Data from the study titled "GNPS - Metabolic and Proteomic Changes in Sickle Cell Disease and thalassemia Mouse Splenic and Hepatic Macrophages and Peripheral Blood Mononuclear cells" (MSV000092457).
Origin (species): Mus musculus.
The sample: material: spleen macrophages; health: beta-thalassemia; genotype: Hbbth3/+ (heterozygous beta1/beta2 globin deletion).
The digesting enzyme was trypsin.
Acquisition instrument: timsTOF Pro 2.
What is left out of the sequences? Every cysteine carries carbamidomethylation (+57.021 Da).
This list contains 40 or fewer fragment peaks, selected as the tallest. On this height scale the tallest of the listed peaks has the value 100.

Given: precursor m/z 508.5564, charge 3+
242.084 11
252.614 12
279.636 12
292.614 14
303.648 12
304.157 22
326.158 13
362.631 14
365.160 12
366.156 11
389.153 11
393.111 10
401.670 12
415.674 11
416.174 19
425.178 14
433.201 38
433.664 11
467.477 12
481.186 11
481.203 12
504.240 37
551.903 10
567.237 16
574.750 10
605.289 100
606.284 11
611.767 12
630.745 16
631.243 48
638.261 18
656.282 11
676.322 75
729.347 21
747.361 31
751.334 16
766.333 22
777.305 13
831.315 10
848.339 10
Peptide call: QKEM(+15.99)DEAATAEER
How sure: near certain, 99%
Other candidates: none in contention
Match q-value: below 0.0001
Protein match: Eukaryotic translation initiation factor 4 gamma 1 (Eif4g1, Q6NZJ6)
Observed mass: 1522.647 Da
Assigned peaks: 605.29 is y(5), 676.32 is y(6), 631.24 is b(5)-17, 433.20 is y(3), 504.24 is y(4), 747.36 is y(7), 304.16 is y(2), 729.35 is y(7)-18, 416.17 is y(3)-17, 777.31 is b(6), 389.15 is b(6)^2, 415.67 is b(7)-18^2, 848.34 is b(7), 831.32 is b(7)-17